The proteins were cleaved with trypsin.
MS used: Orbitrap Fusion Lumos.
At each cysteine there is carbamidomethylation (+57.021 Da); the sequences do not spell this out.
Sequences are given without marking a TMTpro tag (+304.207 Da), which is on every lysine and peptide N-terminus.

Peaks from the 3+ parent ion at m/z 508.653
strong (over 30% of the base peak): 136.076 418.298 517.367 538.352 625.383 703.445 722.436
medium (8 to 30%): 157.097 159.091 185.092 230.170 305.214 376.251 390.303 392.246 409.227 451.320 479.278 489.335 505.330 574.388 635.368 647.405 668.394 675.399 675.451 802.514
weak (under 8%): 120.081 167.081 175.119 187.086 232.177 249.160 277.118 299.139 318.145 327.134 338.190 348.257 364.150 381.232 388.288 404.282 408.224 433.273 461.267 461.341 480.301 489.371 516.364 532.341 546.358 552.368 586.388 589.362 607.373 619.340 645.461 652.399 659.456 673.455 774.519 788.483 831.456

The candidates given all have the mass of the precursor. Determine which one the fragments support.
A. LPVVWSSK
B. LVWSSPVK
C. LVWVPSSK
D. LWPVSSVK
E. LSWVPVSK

Pick C, LVWVPSSK.

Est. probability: 0.99
Identified fragments:
| m/z | ion |
|---|---|
| 157.097 | int. PS-CO |
| 159.091 | immonium W |
| 167.081 | int. PS-H2O |
| 185.092 | int. PS |
| 305.214 | tag ion |
| 390.303 | a(1) |
| 418.298 | b(1) |
| 451.320 | y(1) |
| 489.371 | a(2) |
| 517.367 | b(2) |
| 538.352 | y(2) |
| 607.373 | y(3)-H2O |
| 625.383 | y(3) |
| 675.451 | a(3) |
| 703.445 | b(3) |
| 722.436 | y(4) |
| 774.519 | a(4) |
| 802.514 | b(4) |